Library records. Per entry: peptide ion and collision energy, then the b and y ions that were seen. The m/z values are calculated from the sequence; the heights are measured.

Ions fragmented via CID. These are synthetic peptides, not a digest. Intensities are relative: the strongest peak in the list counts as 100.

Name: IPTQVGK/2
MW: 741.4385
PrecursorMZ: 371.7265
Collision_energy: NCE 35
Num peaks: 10
204.134 2 y_2
211.144 13 b_2
266.658 2 y_5^2
303.203 2 y_3
315.184 100 y_6^2
431.261 1 y_4
532.309 25 y_5
539.319 2 b_5
596.340 2 b_6
629.362 58 y_6

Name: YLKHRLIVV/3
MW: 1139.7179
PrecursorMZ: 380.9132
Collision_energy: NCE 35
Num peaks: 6
118.086 4 y_1
217.155 2 y_2
432.793 3 y_7^2
462.793 8 b_7^2
489.335 1 y_8^2
512.327 100 b_8^2

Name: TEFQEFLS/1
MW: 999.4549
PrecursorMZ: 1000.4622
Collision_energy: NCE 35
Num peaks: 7
378.166 3 b_3
506.225 4 b_4
623.304 2 y_5
635.267 14 b_5
770.372 6 y_6
782.336 39 b_6
895.420 100 b_7

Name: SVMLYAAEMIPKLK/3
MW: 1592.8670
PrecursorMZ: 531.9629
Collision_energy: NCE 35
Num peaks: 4
187.108 4 b_2
582.328 6 y_10^2
638.870 5 y_11^2
704.391 100 y_12^2

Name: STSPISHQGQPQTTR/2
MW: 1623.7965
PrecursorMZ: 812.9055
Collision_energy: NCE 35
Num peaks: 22
276.167 1 y_2
377.214 3 y_3
458.236 1 y_8^2
486.256 2 b_5
526.765 7 y_9^2
570.281 15 y_10^2
602.326 87 y_5
675.326 100 b_13^2
710.347 29 b_7
718.866 42 y_13^2
730.384 10 y_6
769.390 19 y_14^2
787.406 50 y_7
838.405 18 b_8
895.427 5 b_9
915.464 39 y_8
1023.485 60 b_10
1052.523 28 y_9
1139.555 25 y_10
1248.597 6 b_12
1252.639 4 y_11
1349.692 5 y_12

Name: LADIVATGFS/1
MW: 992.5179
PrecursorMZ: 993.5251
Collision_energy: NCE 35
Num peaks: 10
300.155 2 b_3
413.239 2 b_4
482.225 7 y_5
512.308 12 b_5
581.293 5 y_6
583.345 15 b_6
684.393 19 b_7
694.377 2 y_7
741.414 25 b_8
888.483 100 b_9

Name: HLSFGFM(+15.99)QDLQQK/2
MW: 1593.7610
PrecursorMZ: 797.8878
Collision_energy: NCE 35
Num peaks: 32
251.150 24 b_2
275.171 5 y_2
338.182 5 b_3
345.174 5 b_6^2
380.203 8 y_6^2
403.230 8 y_3
453.721 5 y_7^2
485.251 13 b_4
516.314 45 y_4
527.255 16 y_8^2
540.234 5 b_9^2
542.272 8 b_5
555.766 8 y_9^2
596.776 8 b_10^2
629.300 13 y_10^2
631.341 11 y_5
672.816 8 y_11^2
689.341 16 b_6
724.835 11 b_12^2
729.358 13 y_12^2
759.400 18 y_6
836.376 8 b_7
906.435 5 y_7
964.435 5 b_8
1053.503 8 y_8
1079.462 34 b_9
1110.525 29 y_9
1192.546 11 b_10
1257.593 26 y_10
1320.604 13 b_11
1344.625 100 y_11
1448.663 11 b_12

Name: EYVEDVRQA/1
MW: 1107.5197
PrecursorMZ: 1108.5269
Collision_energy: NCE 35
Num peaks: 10
374.215 4 y_3
473.283 100 y_4
588.310 13 y_5
636.251 2 b_5
717.353 3 y_6
735.320 2 b_6
816.421 3 y_7
891.421 31 b_7
979.484 40 y_8
1019.479 20 b_8

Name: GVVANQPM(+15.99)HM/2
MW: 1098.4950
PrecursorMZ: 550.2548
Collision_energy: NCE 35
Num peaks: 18
256.166 9 b_3
287.117 8 y_2
327.203 8 b_4
387.157 3 y_6^2
422.676 5 y_7^2
434.153 4 y_3
441.246 10 b_5
472.210 28 y_8^2
475.729 15 b_9^2
521.744 2 y_9^2
531.205 100 y_4
569.304 19 b_6
659.264 9 y_5
773.307 41 y_6
813.392 4 b_8
844.344 44 y_7
943.412 4 y_8
950.451 2 b_9

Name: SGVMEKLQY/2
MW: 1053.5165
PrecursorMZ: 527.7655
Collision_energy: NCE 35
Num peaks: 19
182.081 49 y_1
244.129 33 b_3
310.140 12 y_2
340.684 1 y_5^2
373.199 2 b_7^2
375.170 13 b_4
406.205 9 y_6^2
423.224 16 y_3
437.229 53 b_8^2
455.739 30 y_7^2
484.250 7 y_8^2
504.212 26 b_5
551.319 17 y_4
632.307 7 b_6
680.361 41 y_5
745.391 23 b_7
811.402 82 y_6
873.450 100 b_8
910.470 2 y_7

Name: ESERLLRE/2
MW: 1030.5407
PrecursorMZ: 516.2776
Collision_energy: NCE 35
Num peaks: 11
251.616 1 b_4^2
304.162 5 y_2
343.719 19 y_5^2
408.240 2 y_6^2
417.246 7 y_3
442.751 29 b_7^2
451.756 100 y_7^2
502.226 2 b_4
530.330 8 y_4
615.310 1 b_5
728.394 4 b_6

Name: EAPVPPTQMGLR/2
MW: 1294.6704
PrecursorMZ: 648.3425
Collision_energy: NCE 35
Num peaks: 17
298.140 3 b_3
345.224 2 y_3
397.208 16 b_4
450.242 100 y_8^2
476.265 2 y_4
494.261 2 b_5
548.303 59 y_10^2
583.821 2 y_11^2
591.314 2 b_6
604.324 4 y_5
802.424 7 y_7
820.420 2 b_8
899.477 93 y_8
998.545 2 y_9
1008.482 2 b_10
1095.598 2 y_10
1166.635 1 y_11